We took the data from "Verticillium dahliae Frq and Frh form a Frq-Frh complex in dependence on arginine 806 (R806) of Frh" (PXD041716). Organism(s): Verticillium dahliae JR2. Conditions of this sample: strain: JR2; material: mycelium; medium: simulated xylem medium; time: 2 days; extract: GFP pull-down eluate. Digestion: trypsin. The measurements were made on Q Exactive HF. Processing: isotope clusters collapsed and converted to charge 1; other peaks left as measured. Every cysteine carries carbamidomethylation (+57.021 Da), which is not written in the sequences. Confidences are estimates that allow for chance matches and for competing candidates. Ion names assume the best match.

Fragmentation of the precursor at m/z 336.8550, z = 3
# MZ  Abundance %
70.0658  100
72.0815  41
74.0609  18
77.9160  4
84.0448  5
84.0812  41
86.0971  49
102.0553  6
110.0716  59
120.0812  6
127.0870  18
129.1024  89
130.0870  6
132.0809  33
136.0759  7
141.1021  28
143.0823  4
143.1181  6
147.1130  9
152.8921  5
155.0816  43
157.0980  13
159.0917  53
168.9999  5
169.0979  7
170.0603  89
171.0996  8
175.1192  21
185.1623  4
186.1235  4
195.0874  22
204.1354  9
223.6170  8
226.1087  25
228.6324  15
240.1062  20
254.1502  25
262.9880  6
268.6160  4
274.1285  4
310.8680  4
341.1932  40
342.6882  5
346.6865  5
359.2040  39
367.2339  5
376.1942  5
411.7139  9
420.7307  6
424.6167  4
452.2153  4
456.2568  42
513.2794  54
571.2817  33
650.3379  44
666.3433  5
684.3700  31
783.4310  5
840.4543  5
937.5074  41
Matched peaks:
m/z 70.0658: imm(P)
m/z 129.1024: y(1)-H2O
m/z 110.0716: imm(H)
m/z 86.0971: imm(L/I)
m/z 650.3379: b(7)-H2O
m/z 155.0816: internal PG
m/z 72.0815: imm(V)
m/z 84.0812: imm(K-NH3)
m/z 937.5074: y(9)
m/z 341.1932: y(3)
m/z 571.2817: y(5)
m/z 684.3700: y(6)
m/z 141.1021: a(2)
m/z 254.1502: internal PGV
m/z 195.0874: internal HG
m/z 74.0609: y(1)^2
m/z 127.0870: internal PG-CO
m/z 157.0980: internal GV
m/z 147.1130: y(1)
m/z 204.1354: y(2)
m/z 171.0996: y(3)^2
m/z 169.0979: b(2)
m/z 102.0553: imm(E)
m/z 130.0870: y(1)-NH3
m/z 420.7307: y(8)^2
m/z 840.4543: y(8)
m/z 367.2339: internal PGVL
m/z 84.0448: imm(E-H2O)
m/z 783.4310: y(7)
m/z 342.6882: y(6)^2
m/z 186.1235: y(2)-H2O
Call: APGVLTEHGK
Confidence: 0.99
Not ruled out: none in contention
Mass error: +3.1 ppm; Explained intensity: 62%; Cleavages seen: 8 of 9; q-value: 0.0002; Species: Verticillium dahliae; Measured neutral mass: 1007.543 Da; Termini: one end was not made by the enzyme; Residues whose order the peaks leave open: T6-E7